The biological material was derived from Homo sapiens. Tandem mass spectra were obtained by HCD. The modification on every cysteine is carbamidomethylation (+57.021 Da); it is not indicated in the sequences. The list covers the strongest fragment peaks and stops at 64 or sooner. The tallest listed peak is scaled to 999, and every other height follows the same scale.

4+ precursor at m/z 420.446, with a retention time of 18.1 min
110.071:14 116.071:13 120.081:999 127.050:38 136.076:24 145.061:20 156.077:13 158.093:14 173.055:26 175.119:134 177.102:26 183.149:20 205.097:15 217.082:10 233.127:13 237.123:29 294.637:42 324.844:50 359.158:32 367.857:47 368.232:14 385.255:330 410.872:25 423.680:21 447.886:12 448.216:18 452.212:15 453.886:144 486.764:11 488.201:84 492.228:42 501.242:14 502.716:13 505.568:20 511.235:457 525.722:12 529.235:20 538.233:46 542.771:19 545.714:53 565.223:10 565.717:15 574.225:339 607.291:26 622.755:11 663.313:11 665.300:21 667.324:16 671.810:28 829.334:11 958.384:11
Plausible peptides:
* FGDEEERRCDPIR (99%)
Mods: only the fixed ones | Molecular formula: C68H107N23O25S | Theoretical neutral mass: 1677.7529 Da | Bonds covered: 8 of 12 | Protein: Frizzled-4 (FZD4, Q9ULV1) | Residues: 37-49 | Organism: Homo sapiens | Observed mass: 1677.755 Da | Stretches of unproven order: R7-D10, P11-I12
Peak labels: imm F at 120.081, y12+++ at 511.235, y3 at 385.255, y10+++ at 453.886, y1 at 175.119, y7+++ at 324.844, y8+++ at 367.857, y11+++ at 492.228, y10-NH3++ at 671.810, a2 at 177.102, int. GD at 173.055, y9-NH3++ at 607.291, y9+++ at 410.872, int. GD-CO at 145.061, y8-NH3++ at 542.771, b2 at 205.097, y1-NH3 at 158.093, y3-NH3 at 368.232, y7++ at 486.764